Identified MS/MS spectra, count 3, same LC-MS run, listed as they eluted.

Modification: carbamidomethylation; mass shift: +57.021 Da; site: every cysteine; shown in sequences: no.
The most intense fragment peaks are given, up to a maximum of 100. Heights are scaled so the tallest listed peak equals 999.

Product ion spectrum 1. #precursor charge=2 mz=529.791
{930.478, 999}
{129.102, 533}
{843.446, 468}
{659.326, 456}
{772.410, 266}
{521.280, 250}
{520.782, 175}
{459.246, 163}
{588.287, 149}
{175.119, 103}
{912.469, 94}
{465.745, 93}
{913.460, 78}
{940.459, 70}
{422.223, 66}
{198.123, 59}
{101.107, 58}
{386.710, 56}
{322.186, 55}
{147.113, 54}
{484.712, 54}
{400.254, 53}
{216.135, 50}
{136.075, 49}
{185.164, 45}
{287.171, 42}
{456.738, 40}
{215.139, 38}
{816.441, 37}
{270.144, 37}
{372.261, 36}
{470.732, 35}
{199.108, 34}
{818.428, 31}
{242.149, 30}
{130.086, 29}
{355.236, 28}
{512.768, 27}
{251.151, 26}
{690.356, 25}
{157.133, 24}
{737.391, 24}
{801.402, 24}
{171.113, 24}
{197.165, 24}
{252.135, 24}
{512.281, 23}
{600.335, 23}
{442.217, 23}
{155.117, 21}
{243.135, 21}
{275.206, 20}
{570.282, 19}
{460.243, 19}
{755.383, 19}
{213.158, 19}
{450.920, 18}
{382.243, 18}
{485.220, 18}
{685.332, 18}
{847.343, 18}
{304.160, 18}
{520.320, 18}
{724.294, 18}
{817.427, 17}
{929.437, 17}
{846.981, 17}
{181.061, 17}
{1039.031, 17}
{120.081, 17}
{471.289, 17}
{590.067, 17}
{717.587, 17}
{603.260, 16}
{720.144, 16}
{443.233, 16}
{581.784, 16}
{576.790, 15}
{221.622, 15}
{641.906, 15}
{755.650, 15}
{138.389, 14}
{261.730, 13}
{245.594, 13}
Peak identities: a1 = 101.107, imm. F = 120.081, y1 = 175.119, b2-18 = 198.123, b2-17 = 199.108, b2 = 216.135, b3-17 = 270.144, b3 = 287.171, y2 = 322.186, a4 = 372.261, b4-18 = 382.243, y6(2+) = 386.710, b4 = 400.254, y7(2+) = 422.223, y3-17 = 442.217, y8-18(2+) = 456.738, y3 = 459.246, y8(2+) = 465.745, b5 = 471.289, p-18(2+) = 520.782, p-17(2+) = 521.280, y4-18 = 570.282, y4 = 588.287, b6 = 600.335, y5 = 659.326, b7 = 737.391, y6-17 = 755.383, y6 = 772.410, y7 = 843.446, y8-18 = 912.469, y8-17 = 913.460, y8 = 930.478
Proposed peptides:
1) KSALAEHFR - almost certain
PTMs: none | Monoisotopic mass: 1057.5669 Da | Bond coverage: 8 of 8

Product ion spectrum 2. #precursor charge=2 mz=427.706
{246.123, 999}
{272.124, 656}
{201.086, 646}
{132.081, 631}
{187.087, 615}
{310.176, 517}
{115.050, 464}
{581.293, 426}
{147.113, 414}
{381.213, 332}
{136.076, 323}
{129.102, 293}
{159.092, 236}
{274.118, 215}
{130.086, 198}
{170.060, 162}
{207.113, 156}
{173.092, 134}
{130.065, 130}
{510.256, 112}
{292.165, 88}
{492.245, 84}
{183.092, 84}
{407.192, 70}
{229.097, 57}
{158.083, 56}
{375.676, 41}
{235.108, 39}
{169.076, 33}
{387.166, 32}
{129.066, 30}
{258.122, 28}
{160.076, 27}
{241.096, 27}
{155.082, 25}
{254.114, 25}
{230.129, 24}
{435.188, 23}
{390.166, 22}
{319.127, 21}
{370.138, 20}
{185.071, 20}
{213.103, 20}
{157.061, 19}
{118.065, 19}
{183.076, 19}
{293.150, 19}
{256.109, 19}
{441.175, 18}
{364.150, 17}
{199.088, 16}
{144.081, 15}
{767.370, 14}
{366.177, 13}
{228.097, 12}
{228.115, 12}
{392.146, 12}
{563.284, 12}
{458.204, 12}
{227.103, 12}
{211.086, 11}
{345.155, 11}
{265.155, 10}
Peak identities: y1-18 = 129.102, y1-17 = 130.086, imm. Y = 136.076, y1 = 147.113, imm. W = 159.092, int AE-28 = 173.092, int AE-18 = 183.076, int AE = 201.086, int AY-28 = 207.113, int WA-28 = 230.129, int AY = 235.108, a2 = 246.123, int AEA-18 = 254.114, b2-18 = 256.109, int WA = 258.122, int AEA = 272.124, b2 = 274.118, y2-18 = 292.165, y2-17 = 293.150, y2 = 310.176, b3 = 345.155, int EAY = 364.150, y6-17(2+) = 375.676, y3 = 381.213, int WAE = 387.166, int AEAY = 435.188, int WAEA = 458.204, y4-18 = 492.245, y4 = 510.256, y5-18 = 563.284, y5 = 581.293, y6 = 767.370
Proposed peptides:
1) SWAEAYK - almost certain
PTMs: none | Monoisotopic mass: 853.3970 Da | Bond coverage: 6 of 6

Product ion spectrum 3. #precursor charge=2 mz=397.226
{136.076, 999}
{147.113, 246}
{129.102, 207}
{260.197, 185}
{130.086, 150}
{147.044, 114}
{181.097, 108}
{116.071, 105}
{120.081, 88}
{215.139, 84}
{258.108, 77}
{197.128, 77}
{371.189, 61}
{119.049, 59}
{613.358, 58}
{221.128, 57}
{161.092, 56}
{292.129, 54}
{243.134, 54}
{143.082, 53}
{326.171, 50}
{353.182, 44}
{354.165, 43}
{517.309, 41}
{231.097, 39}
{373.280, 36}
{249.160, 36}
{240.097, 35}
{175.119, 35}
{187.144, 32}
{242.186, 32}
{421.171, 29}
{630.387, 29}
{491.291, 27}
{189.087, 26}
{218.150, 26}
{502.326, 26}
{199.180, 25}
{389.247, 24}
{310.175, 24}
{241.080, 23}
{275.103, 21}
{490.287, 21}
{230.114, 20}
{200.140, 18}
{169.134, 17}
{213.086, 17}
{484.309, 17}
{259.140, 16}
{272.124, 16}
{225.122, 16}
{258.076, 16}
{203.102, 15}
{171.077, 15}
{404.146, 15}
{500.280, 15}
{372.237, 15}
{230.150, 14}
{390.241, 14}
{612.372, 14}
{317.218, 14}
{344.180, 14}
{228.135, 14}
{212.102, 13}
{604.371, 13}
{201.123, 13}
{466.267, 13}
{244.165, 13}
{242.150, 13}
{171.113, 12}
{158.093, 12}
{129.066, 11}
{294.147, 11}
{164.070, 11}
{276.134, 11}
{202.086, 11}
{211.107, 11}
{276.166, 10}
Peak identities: y1-18 = 129.102, y1-17 = 130.086, imm. Y = 136.076, y1 = 147.113, int EL-28 = 215.139, int EL-18 = 225.122, int QE-28 = 230.114, int QE-18 = 240.097, y2-18 = 242.186, int EL = 243.134, int QE = 258.108, y2 = 260.197, b2-17 = 275.103, b2 = 292.129, y3 = 373.280, b3-17 = 404.146, b3 = 421.171, y4-18 = 484.309, y4 = 502.326, y5-18 = 612.372, y5-17 = 613.358, y5 = 630.387
Proposed peptides:
1) YQELLK - almost certain
PTMs: none | Monoisotopic mass: 792.4382 Da | Bond coverage: 5 of 5

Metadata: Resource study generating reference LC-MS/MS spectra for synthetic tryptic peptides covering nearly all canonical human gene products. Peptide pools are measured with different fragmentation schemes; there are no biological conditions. Sample details: run type: standard. Fragment ions were generated by HCD. The peptides are synthetic standards.